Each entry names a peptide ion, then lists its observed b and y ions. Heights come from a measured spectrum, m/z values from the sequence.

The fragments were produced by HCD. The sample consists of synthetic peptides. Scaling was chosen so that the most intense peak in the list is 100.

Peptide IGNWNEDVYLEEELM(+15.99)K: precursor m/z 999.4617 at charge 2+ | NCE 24
147.113 7 y1
171.113 3 b2
285.156 28 b3
294.148 18 y2
407.232 19 y3
471.235 19 b4
536.275 22 y4
585.278 13 b5
665.317 32 y5
714.321 15 b6
794.360 49 y6
829.348 16 b7
857.387 14 y13^2
907.444 56 y7
914.409 13 y14^2
928.416 24 b8
942.920 10 y15^2
1070.507 100 y8
1091.479 15 b9
1169.576 24 y9
1204.563 8 b10
1284.603 44 y10
1333.606 6 b11
1413.645 24 y11
1462.649 2 b12
1527.688 26 y12
1591.691 3 b13
1713.768 4 y13

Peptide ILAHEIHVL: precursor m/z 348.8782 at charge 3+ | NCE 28
132.102 30 y1
227.175 7 b2
231.170 40 y2
368.229 29 y3
374.211 100 y6^2
407.732 6 b7^2
409.730 78 y7^2
457.266 5 b8^2
466.272 41 y8^2
481.313 11 y4
564.314 50 b5
610.356 26 y5
677.398 15 b6
747.415 23 y6
818.452 10 y7

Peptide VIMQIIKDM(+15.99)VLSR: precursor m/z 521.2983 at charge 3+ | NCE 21
213.160 22 b2
344.200 1 b3
375.235 4 y3
432.734 5 y7^2
472.259 3 b4
474.303 1 y4
489.276 10 y8^2
544.796 2 b9^2
545.818 14 y9^2
585.343 3 b5
594.330 1 b10^2
609.847 22 y10^2
675.368 100 y11^2
731.910 9 y12^2
736.366 2 y6

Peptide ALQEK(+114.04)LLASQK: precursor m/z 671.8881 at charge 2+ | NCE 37
147.113 44 y1
185.128 49 b2
275.171 22 y2
313.187 20 b3
362.203 84 y3
433.241 100 y4
442.230 10 b4
546.325 85 y5
659.409 73 y6
797.452 12 b6
901.547 32 y7
1030.589 52 y8
1158.648 21 y9

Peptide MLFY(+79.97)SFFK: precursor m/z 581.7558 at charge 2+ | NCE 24
147.113 3 y1
245.132 29 b2
294.181 1 y2
392.200 2 b3
459.694 10 y6^2
516.236 13 y7^2
528.282 3 y4
771.311 16 y5
918.380 100 y6
1031.464 20 y7

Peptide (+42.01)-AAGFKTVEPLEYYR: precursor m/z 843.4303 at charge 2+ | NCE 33
175.119 14 y1
185.092 33 b2
242.114 100 b3
338.182 5 y2
389.182 11 b4
501.246 15 y3
517.277 2 b5
618.325 11 b6
630.288 4 y4
649.343 7 y10^2
717.393 2 b7
743.372 3 y5
751.388 1 y12^2
786.906 2 y13^2
840.425 59 y6
846.436 3 b8
969.468 26 y7
1068.536 27 y8
1169.584 53 y9
1297.679 17 y10
1444.747 2 y11
1501.769 2 y12

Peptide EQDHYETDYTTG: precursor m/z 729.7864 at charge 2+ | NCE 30
177.087 100 y2
278.135 18 y3
509.691 13 b8^2
510.194 19 b4
591.223 5 b9^2
641.747 6 b10^2
673.258 20 b5
802.300 27 b6
903.348 9 b7
1018.375 92 b8
1181.438 45 b9
1282.486 12 b10

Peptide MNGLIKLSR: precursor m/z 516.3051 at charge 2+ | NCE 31
175.119 19 y1
246.091 28 b2
252.169 2 y4^2
262.151 18 y2
303.112 52 b3
308.711 7 y5^2
365.253 6 y6^2
375.235 39 y3
393.763 45 y7^2
416.196 20 b4
450.785 63 y8^2
503.330 80 y4
529.280 2 b5
616.414 100 y5
729.498 17 y6
770.459 3 b7
786.520 82 y7
900.562 42 y8

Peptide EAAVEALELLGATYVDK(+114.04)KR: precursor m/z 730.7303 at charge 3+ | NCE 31
175.119 4 y1
201.087 20 b2
272.124 25 b3
371.193 11 b4
500.235 2 b5
512.283 2 y7^2
545.352 8 y3
547.801 3 y8^2
571.272 3 b6
576.312 24 y9^2
632.854 21 y10^2
660.379 7 y4
684.356 2 b7
689.396 23 y11^2
753.917 37 y12^2
759.447 6 y5
810.459 45 y13^2
813.399 1 b8
845.978 65 y14^2
910.499 100 y15^2
922.510 10 y6
960.033 25 y16^2
995.552 24 y17^2
1023.558 13 y7
1031.071 3 y18^2
1094.595 7 y8
1151.617 30 y9
1264.701 10 y10
1377.785 3 y11
1506.828 2 y12

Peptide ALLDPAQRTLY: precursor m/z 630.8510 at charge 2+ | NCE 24
182.081 25 y1
185.128 47 b2
295.165 9 y2
298.213 21 b3
396.213 1 y3
413.239 44 b4
424.735 40 y7^2
482.248 12 y8^2
483.772 15 b9^2
510.292 2 b5
538.790 24 y9^2
540.314 17 b10^2
552.314 8 y4
581.329 5 b6
595.332 4 y10^2
680.373 4 y5
709.388 4 b7
751.410 4 y6
848.462 100 y7
865.489 2 b8
963.489 48 y8
966.537 10 b9
1076.573 21 y9

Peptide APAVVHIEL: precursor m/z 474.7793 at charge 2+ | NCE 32
132.102 13 y1
169.097 71 b2
240.134 17 b3
261.145 7 y2
288.169 7 b6^2
339.203 5 b4
409.232 3 b8^2
439.261 100 y8^2
511.287 41 y4
575.330 19 b6
610.356 24 y5
688.414 7 b7
709.424 30 y6
780.461 63 y7
817.457 4 b8
877.514 20 y8

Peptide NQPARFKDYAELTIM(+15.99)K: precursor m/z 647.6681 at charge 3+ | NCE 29
147.113 5 y1
243.109 31 b2
294.148 11 y2
407.232 4 y3
479.249 3 b8^2
508.280 7 y4
560.780 2 b9^2
567.300 12 b5
596.299 2 b10^2
621.364 6 y5
660.820 2 b11^2
717.362 2 b12^2
750.407 7 y6
767.886 3 b13^2
801.421 3 y13^2
821.444 7 y7
824.428 2 b14^2
849.948 100 y14^2
957.490 2 b8
984.507 5 y8
1099.534 4 y9
1191.591 2 b10

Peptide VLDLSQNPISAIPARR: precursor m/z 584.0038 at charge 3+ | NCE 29
175.119 1 y1
213.160 9 b2
328.187 11 b3
490.804 5 y9^2
499.310 1 y4
547.825 6 y10^2
611.854 8 y11^2
655.370 36 y12^2
711.912 26 y13^2
769.426 100 y14^2
825.968 14 y15^2

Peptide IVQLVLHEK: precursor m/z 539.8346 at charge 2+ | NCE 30
147.113 6 y1
213.160 45 b2
276.155 10 y2
341.218 41 b3
413.214 32 y3
433.758 20 y7^2
454.302 9 b4
483.293 28 y8^2
526.298 31 y4
553.371 4 b5
625.367 44 y5
738.451 76 y6
803.514 1 b7
866.509 100 y7
932.556 3 b8
965.578 22 y8